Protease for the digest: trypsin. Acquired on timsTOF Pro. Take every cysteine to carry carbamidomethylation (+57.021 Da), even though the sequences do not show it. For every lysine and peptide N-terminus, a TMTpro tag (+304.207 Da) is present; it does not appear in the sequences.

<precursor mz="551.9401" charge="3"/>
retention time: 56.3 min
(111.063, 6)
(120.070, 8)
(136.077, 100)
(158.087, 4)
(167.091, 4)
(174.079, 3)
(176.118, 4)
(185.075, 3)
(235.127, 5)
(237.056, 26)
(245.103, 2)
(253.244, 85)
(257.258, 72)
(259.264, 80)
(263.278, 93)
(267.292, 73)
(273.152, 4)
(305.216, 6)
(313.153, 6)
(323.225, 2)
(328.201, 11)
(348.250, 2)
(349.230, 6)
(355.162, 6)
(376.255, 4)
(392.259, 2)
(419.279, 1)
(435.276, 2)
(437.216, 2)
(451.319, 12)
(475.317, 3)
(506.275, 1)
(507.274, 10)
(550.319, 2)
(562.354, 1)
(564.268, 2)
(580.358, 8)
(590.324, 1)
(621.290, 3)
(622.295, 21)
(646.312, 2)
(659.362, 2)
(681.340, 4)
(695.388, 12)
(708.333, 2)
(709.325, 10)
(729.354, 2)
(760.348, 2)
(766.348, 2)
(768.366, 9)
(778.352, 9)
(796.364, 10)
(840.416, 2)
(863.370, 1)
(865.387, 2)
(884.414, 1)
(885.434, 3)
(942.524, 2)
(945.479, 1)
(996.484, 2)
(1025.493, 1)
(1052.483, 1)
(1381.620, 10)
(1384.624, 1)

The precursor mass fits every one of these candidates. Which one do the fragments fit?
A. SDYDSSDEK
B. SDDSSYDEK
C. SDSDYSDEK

B, peptide SDDSSYDEK. b and y ions matched to peaks: 4 for A, 8 for B and 6 for C.

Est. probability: 0.99
Annotated peaks: y1 (451.319) | y2 (580.358) | y3 (695.388) | y5 (945.479) | b2 (507.274) | b3 (622.295) | b4 (709.325) | b5 (796.364) | y2-H2O (562.354) | b5-H2O (778.352) | a5 (768.366) | immonium Y (136.077)